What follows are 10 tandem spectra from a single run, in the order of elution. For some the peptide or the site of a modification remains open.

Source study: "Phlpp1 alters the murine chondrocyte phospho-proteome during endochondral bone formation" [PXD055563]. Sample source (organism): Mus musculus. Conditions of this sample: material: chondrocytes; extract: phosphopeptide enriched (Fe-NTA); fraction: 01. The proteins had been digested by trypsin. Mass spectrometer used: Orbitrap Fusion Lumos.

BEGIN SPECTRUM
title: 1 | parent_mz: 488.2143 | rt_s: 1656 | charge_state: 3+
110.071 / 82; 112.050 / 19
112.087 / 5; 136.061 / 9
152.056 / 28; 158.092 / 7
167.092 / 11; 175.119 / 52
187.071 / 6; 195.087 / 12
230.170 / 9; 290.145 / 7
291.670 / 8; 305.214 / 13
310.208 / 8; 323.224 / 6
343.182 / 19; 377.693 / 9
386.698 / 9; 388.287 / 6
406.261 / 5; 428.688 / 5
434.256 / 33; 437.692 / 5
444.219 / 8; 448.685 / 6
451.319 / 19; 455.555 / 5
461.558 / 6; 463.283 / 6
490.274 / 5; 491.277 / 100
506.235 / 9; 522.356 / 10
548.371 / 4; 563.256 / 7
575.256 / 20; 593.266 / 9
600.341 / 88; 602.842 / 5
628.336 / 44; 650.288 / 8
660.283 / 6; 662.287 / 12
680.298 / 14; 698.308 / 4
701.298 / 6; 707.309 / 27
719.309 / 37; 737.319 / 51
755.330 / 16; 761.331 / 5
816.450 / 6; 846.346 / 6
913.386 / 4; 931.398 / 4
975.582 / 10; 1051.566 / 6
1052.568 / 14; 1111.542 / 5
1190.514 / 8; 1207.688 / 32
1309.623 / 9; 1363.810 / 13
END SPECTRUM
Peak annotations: {"y1 +R": 175.119, "y2 +D": 290.145, "b1 +(tmtpro)-E": 434.256, "b2 +G": 491.277, "b3 +H": 628.336, "b4 2+ +G": 343.182, "b5 2+ +S": 386.698, "y1-NH3": 158.092, "y4-H3PO4": 506.235, "y5-H3PO4": 593.266, "y6-H3PO4": 680.298, "y7-H3PO4": 737.319, "y8-H3PO4 2+": 437.692, "y9-H3PO4": 931.398, "b5-H2O 2+": 377.693, "a1": 406.261, "a2": 463.283, "a3": 600.341, "precursor-H3PO4 3+": 455.555, "internal GH-CO": 167.092, "internal GH": 195.087, "immonium H": 110.071, "immonium R-NH3": 112.087, "whole tag": 305.214}
Assignment: (tmtpro)-EGHGSSS(ph)FDR
Reliability: 0.80
Runners-up: (tmtpro)-EGHGSS(ph)SFDR, 0.15
Same sequence; the site is what is uncertain.

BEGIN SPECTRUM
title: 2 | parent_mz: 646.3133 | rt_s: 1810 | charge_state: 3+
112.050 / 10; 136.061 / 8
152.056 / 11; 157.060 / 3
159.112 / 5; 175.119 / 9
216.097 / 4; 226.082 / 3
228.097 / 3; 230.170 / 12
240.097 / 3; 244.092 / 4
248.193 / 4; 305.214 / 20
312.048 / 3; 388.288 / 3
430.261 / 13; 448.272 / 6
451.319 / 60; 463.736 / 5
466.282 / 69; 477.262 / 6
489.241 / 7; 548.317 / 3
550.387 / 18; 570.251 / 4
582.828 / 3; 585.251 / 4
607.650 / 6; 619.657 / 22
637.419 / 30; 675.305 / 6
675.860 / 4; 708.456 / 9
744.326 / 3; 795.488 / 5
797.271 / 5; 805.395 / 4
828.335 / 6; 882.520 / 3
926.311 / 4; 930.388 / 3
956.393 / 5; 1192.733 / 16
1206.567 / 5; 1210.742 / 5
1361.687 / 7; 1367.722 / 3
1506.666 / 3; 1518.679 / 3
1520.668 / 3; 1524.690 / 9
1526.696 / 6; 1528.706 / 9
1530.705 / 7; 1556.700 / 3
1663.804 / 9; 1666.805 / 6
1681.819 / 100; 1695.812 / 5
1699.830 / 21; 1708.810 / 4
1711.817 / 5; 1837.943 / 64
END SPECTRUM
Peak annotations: {"y1 +R": 175.119, "y4 +QGE": 489.241, "y6 +GE": 675.305, "b2 +(tmtpro)-GD": 477.262, "b5 2+ +K(tmtpro)GE": 548.317, "y7-H3PO4": 744.326, "y9-H3PO4": 930.388, "b6-H3PO4 2+": 582.828, "b8-H3PO4 2+": 675.860, "whole tag": 305.214}
Assignment: (tmtpro)-GDK(tmtpro)GES(ph)GEQGER
Reliability: 0.90
Stretches of unproven order: G1-D2, K3-E5, G7-E8, Q9-E11

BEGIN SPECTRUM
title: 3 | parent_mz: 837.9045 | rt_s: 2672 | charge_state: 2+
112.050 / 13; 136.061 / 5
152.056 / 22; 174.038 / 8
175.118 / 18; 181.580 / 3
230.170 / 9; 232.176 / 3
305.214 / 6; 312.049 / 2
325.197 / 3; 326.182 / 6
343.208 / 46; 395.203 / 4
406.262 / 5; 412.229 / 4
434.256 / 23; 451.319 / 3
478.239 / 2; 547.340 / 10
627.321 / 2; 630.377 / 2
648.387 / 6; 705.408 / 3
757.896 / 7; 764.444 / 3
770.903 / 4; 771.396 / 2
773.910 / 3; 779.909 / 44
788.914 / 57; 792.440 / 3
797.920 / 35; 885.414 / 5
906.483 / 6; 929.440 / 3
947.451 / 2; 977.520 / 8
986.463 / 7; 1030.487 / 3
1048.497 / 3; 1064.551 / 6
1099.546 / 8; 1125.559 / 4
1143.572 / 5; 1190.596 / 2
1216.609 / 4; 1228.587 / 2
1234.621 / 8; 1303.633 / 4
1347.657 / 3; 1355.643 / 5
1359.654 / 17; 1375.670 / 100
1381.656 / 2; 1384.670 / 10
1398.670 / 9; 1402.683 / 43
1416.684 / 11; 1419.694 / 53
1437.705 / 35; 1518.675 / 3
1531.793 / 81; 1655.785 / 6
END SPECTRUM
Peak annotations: {"y1 +R": 175.118, "y3 +PA": 343.208, "b1 +(tmtpro)-E": 434.256, "b2 +L": 547.340, "b3 +T": 648.387, "b4 +G": 705.408, "b5 +S": 792.440, "b6 +N": 906.483, "b7 +A": 977.520, "b8 +S": 1064.551, "y3-H2O": 325.197, "y3-NH3": 326.182, "y4-H3PO4": 412.229, "y10-H3PO4": 929.440, "y11-H3PO4": 1030.487, "y12-H3PO4": 1143.572, "b3-H2O": 630.377, "b10-H3PO4": 1234.621, "a1": 406.262, "a5": 764.444, "precursor-H3PO4 2+": 788.914, "whole tag": 305.214}
Assignment: (tmtpro)-ELTGSNASTS(ph)PAR
Reliability: 0.98
Stretches of unproven order: T9-S10, P11-A12

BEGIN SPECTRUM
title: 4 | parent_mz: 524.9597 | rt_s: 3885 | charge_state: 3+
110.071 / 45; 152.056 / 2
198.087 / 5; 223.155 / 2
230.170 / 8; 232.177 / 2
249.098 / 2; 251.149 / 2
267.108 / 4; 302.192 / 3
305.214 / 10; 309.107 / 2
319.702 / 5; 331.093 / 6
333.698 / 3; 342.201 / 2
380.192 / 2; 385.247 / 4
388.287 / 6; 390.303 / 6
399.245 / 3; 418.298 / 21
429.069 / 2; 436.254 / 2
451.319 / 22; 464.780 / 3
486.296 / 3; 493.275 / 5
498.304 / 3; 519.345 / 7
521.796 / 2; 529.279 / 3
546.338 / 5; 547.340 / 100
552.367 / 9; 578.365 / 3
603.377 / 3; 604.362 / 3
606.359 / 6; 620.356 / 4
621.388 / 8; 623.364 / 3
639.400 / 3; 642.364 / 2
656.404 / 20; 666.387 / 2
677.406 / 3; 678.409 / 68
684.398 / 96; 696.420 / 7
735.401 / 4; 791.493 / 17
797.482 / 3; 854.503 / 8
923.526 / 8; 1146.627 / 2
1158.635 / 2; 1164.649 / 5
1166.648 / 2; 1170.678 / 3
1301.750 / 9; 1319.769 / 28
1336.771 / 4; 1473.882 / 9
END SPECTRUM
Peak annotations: {"y1 +K(tmtpro)": 451.319, "y2 +T": 552.367, "b1 +(tmtpro)-I": 418.298, "b2 +E": 547.340, "b3 +H": 684.398, "b4 +L": 797.482, "b4 2+": 399.245, "b5 +G": 854.503, "y3-H3PO4": 621.388, "y4-H3PO4": 678.409, "y5-H3PO4": 791.493, "y6-H3PO4 2+": 464.780, "b3-H2O": 666.387, "b3-H2O 2+": 333.698, "b6-H3PO4": 923.526, "a1": 390.303, "a2": 519.345, "a3": 656.404, "internal HL-CO": 223.155, "internal EH-H2O": 249.098, "internal HL": 251.149, "internal EH": 267.108, "internal EHL": 380.192, "immonium H": 110.071, "whole tag": 305.214}
Assignment: (tmtpro)-IEHLGS(ph)TK(tmtpro)
Reliability: 0.98
Stretches of unproven order: none

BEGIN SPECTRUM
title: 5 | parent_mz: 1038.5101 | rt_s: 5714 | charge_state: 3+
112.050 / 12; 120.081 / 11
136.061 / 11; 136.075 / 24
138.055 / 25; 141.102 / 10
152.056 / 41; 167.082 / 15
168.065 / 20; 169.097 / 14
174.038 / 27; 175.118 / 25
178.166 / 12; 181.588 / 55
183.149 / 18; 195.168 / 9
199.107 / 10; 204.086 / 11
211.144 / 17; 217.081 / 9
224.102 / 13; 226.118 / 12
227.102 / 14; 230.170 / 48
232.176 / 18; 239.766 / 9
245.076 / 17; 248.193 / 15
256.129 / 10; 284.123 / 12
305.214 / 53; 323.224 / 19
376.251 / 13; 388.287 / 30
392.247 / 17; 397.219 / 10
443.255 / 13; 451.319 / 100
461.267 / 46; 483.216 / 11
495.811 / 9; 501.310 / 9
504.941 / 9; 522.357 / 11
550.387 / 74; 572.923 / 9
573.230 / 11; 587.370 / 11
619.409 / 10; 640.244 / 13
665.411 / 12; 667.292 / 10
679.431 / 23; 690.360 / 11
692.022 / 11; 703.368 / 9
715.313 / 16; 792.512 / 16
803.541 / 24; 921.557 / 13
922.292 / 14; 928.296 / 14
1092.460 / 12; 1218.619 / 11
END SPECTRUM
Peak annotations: {"y1 +K(tmtpro)": 451.319, "y2 +V": 550.387, "y3 +E": 679.431, "y4 +L": 792.512, "y5 +E": 921.557, "b1 +(tmtpro)-S": 392.247, "b2-H3PO4": 461.267, "b4-H3PO4 2+": 495.811, "immonium Y": 136.075, "whole tag": 305.214}
Assignment: (tmtpro)-SS(ph)PK(tmtpro)SS(ph)DSDLQEYELEVK(tmtpro)
Reliability: 0.25
Runners-up: (tmtpro)-SS(ph)PK(tmtpro)SSDS(ph)DLQEYELEVK(tmtpro), 0.25; (tmtpro)-SS(ph)PK(tmtpro)S(ph)SDSDLQEYELEVK(tmtpro), 0.20; (tmtpro)-SS(ph)PK(tmtpro)SSDSDLQEY(ph)ELEVK(tmtpro), 0.15; something else, 0.15
Same sequence; the site is what is uncertain.

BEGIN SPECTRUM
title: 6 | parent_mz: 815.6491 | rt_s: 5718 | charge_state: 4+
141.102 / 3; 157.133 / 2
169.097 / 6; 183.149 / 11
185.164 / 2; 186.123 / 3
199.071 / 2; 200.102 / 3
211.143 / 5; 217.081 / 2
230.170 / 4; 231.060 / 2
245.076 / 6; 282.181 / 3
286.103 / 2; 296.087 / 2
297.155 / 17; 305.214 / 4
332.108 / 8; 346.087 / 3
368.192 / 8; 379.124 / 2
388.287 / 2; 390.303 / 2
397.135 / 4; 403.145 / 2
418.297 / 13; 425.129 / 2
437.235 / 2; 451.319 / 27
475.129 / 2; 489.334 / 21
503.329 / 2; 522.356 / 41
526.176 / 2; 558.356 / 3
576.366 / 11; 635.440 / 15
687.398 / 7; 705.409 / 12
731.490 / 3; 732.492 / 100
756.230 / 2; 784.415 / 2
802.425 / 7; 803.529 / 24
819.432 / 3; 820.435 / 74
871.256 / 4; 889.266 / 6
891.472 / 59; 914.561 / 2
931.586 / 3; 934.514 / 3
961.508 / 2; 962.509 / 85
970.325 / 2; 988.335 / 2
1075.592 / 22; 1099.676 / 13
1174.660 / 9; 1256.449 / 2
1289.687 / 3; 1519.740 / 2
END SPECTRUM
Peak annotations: {"y1 +K(tmtpro)": 451.319, "y2 +A": 522.356, "y3 +L": 635.440, "y4 +P": 732.492, "y5 +A": 803.529, "y6 +Q": 931.586, "y8 +PA": 1099.676, "b1 +(tmtpro)-L": 418.297, "b2 +A": 489.334, "b3 +S": 576.366, "b4 +E": 705.409, "b5 +D": 820.435, "b6 +A": 891.472, "b7 +A": 962.509, "b8 +L": 1075.592, "b9 +V": 1174.660, "b10 +D": 1289.687, "b12 +DD": 1519.740, "y6-NH3": 914.561, "b3-H2O": 558.356, "b4-H2O": 687.398, "b5-H2O": 802.425, "a1": 390.303, "a7": 934.514, "internal PA-CO": 141.102, "internal PA": 169.097, "internal PL-CO": 183.149, "internal SE-H2O": 199.071, "internal AQ": 200.102, "internal PL": 211.143, "internal SE": 217.081, "internal DD": 231.060, "internal ED": 245.076, "internal APL": 282.181, "internal PAQ": 297.155, "internal SED": 332.108, "internal DDD": 346.087, "internal PAQA": 368.192, "internal ASED": 403.145, "internal DDDE": 475.129, "whole tag": 305.214}
Assignment: (tmtpro)-LASEDAALVDDDEESDT(ph)PAQAPLAK(tmtpro)
Reliability: 0.65
Runners-up: (tmtpro)-LASEDAALVDDDEES(ph)DTPAQAPLAK(tmtpro), 0.35
Same sequence; the site is what is uncertain.

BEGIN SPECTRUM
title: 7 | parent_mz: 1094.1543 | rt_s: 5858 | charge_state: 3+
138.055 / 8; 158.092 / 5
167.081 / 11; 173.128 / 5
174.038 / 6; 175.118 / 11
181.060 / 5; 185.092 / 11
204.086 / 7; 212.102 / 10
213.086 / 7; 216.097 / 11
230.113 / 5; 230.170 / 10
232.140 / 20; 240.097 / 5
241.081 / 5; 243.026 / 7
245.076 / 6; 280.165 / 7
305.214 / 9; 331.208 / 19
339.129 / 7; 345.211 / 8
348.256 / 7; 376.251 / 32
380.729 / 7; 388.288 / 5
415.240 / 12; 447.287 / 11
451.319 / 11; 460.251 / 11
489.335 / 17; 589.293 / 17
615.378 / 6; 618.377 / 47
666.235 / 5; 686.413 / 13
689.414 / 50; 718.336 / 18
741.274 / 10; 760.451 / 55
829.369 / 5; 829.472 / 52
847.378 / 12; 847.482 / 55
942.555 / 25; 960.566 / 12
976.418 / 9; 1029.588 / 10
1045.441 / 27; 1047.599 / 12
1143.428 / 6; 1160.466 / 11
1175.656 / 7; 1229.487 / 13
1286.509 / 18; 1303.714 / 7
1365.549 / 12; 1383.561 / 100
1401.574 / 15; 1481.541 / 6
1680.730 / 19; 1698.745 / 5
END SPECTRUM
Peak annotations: {"y1 +R": 175.118, "y2 +G": 232.140, "y3 +V": 331.208, "y4 +E": 460.251, "y5 +E": 589.293, "y6 +E": 718.336, "y7 +E": 847.378, "y8 +E": 976.418, "b1 +(tmtpro)-A": 376.251, "b2 +L": 489.335, "b3 +E": 618.377, "b4 +A": 689.414, "b5 +A": 760.451, "b6 +S": 847.482, "b7 +L": 960.566, "b8 +S": 1047.599, "b9 +Q": 1175.656, "b10 +Q": 1303.714, "y1-NH3": 158.092, "y7-H2O": 829.369, "y9-H3PO4": 1045.441, "y10-H3PO4": 1160.466, "y13-H3PO4": 1401.574, "y13-H2O": 1481.541, "y13-H2O 2+": 741.274, "y16-H3PO4": 1698.745, "b6-H2O": 829.472, "b7-H2O": 942.555, "b8-H2O": 1029.588, "a1": 348.256, "internal PS-H2O": 167.081, "internal PS": 185.092, "internal AAS-H2O": 212.102, "internal SQ": 216.097, "internal AAS": 230.113, "whole tag": 305.214}
Assignment: (tmtpro)-ALEAASLSQQT(ph)PSLPGSDS(ph)EEEEEVGR
Reliability: 0.85
Runners-up: (tmtpro)-ALEAASLSQQTPS(ph)LPGSDS(ph)EEEEEVGR, 0.05
Same sequence; the site is what is uncertain.
Stretches of unproven order: T11-S19

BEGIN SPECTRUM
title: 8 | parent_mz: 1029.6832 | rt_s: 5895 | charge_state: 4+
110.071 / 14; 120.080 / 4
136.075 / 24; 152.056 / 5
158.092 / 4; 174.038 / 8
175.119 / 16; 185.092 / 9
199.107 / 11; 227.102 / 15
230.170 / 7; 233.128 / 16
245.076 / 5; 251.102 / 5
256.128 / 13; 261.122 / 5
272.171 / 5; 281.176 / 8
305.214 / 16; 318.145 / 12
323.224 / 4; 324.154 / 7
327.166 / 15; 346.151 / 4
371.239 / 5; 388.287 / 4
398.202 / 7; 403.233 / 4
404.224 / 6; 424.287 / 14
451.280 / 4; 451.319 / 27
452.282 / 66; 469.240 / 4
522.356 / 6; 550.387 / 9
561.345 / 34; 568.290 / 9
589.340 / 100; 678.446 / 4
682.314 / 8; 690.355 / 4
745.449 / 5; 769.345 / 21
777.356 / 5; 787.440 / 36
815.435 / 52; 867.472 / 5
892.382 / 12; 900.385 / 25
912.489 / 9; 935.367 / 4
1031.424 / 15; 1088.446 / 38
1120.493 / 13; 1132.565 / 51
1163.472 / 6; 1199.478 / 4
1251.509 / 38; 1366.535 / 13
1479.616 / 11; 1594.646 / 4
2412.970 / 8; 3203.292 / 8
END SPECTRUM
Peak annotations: {"y1 +R": 175.119, "y4 +GTA": 404.224, "y6 +DY": 682.314, "y7 +S": 769.345, "y8 +M": 900.385, "y9 +M": 1031.424, "y10 +G": 1088.446, "y11 +Y": 1251.509, "y12 +D": 1366.535, "y13 +L": 1479.616, "y14 +D": 1594.646, "b1 +(tmtpro)-F": 452.282, "b2 +H": 589.340, "b4 +PE": 815.435, "b5 +P": 912.489, "b7 +YG": 1132.565, "y1-NH3": 158.092, "y28-H3PO4": 3203.292, "a1": 424.287, "a2": 561.345, "a4": 787.440, "internal PE-CO": 199.107, "internal PE": 227.102, "internal PY-CO": 233.128, "internal ED": 245.076, "internal PY": 261.122, "internal PYG": 318.145, "internal PEP": 324.154, "immonium H": 110.071, "immonium F": 120.080, "immonium Y": 136.075, "whole tag": 305.214}
Assignment: (tmtpro)-FHPEPYGLEDDQRS(ph)MGYDDLDYGMMSDYGTAR
Reliability: 0.95
Stretches of unproven order: P3-E4, Y6-G7, L8-D18, D27-Y28, G29-A31

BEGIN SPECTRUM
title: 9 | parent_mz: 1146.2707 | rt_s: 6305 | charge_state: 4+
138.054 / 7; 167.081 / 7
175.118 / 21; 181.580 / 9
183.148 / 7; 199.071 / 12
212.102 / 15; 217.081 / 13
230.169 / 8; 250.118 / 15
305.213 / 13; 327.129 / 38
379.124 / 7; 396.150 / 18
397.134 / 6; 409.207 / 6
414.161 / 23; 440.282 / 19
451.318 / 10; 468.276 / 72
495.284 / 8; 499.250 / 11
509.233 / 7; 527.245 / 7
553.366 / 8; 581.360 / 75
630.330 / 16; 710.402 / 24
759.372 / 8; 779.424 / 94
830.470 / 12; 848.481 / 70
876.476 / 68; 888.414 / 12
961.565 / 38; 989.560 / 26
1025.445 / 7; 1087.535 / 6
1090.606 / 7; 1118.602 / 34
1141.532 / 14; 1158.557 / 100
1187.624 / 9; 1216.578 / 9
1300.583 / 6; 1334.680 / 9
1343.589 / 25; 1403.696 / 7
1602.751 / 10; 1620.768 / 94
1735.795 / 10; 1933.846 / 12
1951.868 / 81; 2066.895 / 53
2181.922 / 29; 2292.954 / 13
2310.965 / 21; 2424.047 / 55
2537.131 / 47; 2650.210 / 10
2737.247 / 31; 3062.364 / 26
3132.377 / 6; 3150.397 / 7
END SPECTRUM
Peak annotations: {"y1 +R": 175.118, "y5": 630.330, "y6 +E": 759.372, "y7 +E": 888.414, "y9 +NR": 1158.557, "y13": 1620.768, "y14 +D": 1735.795, "y16 +SE": 1951.868, "y17 +D": 2066.895, "y18 +D": 2181.922, "y19 +E": 2310.965, "y20 +L": 2424.047, "y21 +I": 2537.131, "y22 +L": 2650.210, "y23 +S": 2737.247, "y27": 3150.397, "b1 +(tmtpro)-Y": 468.276, "b2 +I": 581.360, "b3 +E": 710.402, "b6 +S(ph)PL": 1087.535, "b7 +E": 1216.578, "y9-NH3": 1141.532, "y11-NH3": 1343.589, "y13-H2O": 1602.751, "y16-H2O": 1933.846, "y17-NH3 2+": 1025.445, "y19-H2O": 2292.954, "y27-H2O": 3132.377, "b4-H3PO4": 779.424, "b5-H3PO4": 876.476, "b6-H3PO4": 989.560, "b7-H3PO4": 1118.602, "b9-H3PO4": 1334.680, "a1": 440.282, "a2": 553.366, "internal ES-H2O": 199.071, "internal PN": 212.102, "internal ES": 217.081, "internal PND": 327.129, "internal SPND": 414.161, "internal PNDSL": 527.245, "whole tag": 305.213}
Assignment: (tmtpro)-YIES(ph)PLESESPNDSLILEDDSEDFISDNREENQNVR
Reliability: 0.99
Stretches of unproven order: S4-L6, S8-E9, S10-D13, S21-E22, F24-D27, N28-R29, N32-V35

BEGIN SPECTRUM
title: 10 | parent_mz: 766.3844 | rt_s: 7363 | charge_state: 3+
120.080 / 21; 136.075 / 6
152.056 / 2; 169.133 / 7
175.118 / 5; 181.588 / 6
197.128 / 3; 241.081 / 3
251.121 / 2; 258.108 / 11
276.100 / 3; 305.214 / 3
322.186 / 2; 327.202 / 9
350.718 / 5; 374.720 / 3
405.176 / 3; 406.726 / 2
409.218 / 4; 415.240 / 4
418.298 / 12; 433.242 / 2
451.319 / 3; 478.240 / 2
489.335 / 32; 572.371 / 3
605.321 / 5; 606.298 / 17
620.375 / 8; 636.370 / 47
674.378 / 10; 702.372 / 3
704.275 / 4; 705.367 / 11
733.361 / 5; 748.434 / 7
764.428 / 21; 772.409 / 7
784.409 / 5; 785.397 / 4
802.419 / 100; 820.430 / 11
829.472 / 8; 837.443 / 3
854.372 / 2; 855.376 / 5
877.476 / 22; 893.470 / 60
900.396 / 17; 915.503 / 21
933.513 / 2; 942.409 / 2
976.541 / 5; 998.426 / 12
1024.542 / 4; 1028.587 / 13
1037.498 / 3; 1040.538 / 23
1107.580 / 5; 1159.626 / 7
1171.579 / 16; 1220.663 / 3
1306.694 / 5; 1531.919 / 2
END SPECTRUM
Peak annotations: {"y1 +R": 175.118, "y2 +F": 322.186, "y3 +S": 409.218, "y6 +GAS(ph)": 704.275, "y8 +PV": 900.396, "b1 +(tmtpro)-L": 418.298, "b2 +A": 489.335, "b3 +M(ox)": 636.370, "b4 +Q": 764.428, "b5 +E": 893.470, "b6 +F": 1040.538, "b7 +M": 1171.579, "y4-H3PO4": 478.240, "y6-H3PO4": 606.298, "y7-H3PO4": 705.367, "y8-H3PO4": 802.419, "y9-H3PO4": 915.503, "y10-H3PO4": 1028.587, "y11-H3PO4": 1159.626, "y12-H3PO4": 1306.694, "b3-CH4SO": 572.371, "b5-CH4SO": 829.472, "b6-CH4SO": 976.541, "b7-CH4SO": 1107.580, "b8-CH4SO": 1220.663, "internal PV-CO": 169.133, "internal PV": 197.128, "internal QE": 258.108, "internal M(ox)Q": 276.100, "internal QEF": 405.176, "immonium F": 120.080, "whole tag": 305.214}
Assignment: (tmtpro)-LAM(ox)QEFMILPVGAS(ph)SFR
Reliability: 0.98
Stretches of unproven order: P10-V11, G12-S14